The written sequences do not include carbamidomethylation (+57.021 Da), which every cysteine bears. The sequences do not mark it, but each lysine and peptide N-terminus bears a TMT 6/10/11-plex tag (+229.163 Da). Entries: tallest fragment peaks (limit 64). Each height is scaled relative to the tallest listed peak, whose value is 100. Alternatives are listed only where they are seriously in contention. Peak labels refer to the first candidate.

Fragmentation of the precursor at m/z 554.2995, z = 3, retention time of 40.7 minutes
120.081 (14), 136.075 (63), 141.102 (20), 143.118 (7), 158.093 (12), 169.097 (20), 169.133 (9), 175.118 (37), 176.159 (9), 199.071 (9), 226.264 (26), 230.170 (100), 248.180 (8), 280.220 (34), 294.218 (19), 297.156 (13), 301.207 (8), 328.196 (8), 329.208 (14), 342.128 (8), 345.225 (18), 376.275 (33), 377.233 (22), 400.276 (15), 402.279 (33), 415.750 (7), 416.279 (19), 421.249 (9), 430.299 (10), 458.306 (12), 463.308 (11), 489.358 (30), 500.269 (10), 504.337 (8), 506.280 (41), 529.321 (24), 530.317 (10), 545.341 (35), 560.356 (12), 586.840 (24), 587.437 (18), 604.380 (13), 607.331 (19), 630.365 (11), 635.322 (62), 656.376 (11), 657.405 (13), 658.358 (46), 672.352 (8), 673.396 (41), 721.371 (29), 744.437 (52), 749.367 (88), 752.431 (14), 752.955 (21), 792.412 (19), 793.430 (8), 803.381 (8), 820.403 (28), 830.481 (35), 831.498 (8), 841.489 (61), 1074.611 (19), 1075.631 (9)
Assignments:
whole tag: 230.17
b4+: 749.37
b3+: 635.32
y8+: 841.49
y7+: 744.44
b2+: 506.28
y6+: 673.40
y1+: 175.12
y5+: 545.34
a4+: 721.37
b5+: 820.40
b1+: 377.23
a5+: 792.41
a3+: 607.33
y3+: 345.23
F immonium: 120.08
internal-PAQ: 297.16
y1-NH3+: 158.09
y4+: 458.31
y6-NH3+: 656.38
y8++: 421.25
b5-NH3+: 803.38
y3-NH3+: 328.20
ID: FEENAPAQSIGIR
How sure: near certain, 99%
Monoisotopic mass: 1659.8783 Da
Error: -1.0 ppm
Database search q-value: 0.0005
From protein: [F-actin]-monooxygenase MICAL3 (MICAL3, Q7RTP6)
Protein's organism: Homo sapiens
Observed mass: 1659.877 Da

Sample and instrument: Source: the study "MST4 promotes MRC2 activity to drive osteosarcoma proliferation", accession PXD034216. Sampled organism(s): Homo sapiens. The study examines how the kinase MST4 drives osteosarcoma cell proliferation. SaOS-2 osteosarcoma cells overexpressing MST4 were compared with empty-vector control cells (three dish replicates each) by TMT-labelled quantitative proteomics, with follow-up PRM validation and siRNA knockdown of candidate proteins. Experimental condition: strain: SaOS-2; material: osteosarcoma cells; tmt mix: MST4 overexpression and empty vector control, three replicates each. Proteolysis was carried out with trypsin. Precursors were fragmented using HCD; instrument: Orbitrap Fusion.